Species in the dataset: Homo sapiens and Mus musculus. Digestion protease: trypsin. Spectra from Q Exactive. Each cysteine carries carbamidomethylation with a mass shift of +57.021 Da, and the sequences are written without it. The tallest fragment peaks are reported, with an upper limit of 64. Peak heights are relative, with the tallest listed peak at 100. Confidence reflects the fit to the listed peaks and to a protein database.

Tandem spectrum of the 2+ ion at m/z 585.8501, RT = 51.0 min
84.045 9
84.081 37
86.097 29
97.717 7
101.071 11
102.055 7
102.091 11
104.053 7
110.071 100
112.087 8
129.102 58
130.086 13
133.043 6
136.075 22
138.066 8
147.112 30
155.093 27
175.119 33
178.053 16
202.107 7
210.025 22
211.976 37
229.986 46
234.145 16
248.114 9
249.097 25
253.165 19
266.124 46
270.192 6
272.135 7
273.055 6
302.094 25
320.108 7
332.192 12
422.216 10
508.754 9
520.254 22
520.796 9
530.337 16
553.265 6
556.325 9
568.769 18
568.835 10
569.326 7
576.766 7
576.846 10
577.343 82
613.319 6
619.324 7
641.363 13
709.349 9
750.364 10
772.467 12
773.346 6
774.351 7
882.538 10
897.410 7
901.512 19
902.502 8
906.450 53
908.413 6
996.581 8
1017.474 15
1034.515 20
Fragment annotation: y1 +R 175.12, y4 +LKN 530.34, y6 +IE 772.47, y7 +E 901.51, b2 +IR 270.19, b5 +EIE 641.36, b7 +LK 882.54, b8 +N 996.58, y2-NH3 272.14, y8-NH3^2 520.80, b2-NH3 253.17, prec-H2O^2 576.85, prec-NH3^2 577.34, imm E-H2O 84.05, imm K-NH3 84.08, imm L/I 86.10, imm E 102.06, imm R-NH3 112.09
Shortlist:
- IREIELKNR - very high
Theoretical neutral mass: 1169.6881 Da
Precursor mass error: -2.1 ppm
Bond coverage: 5 of 8
Observed mass: 1169.686 Da
Residues whose order the peaks leave open: I1-R2, I4-E5, L6-K7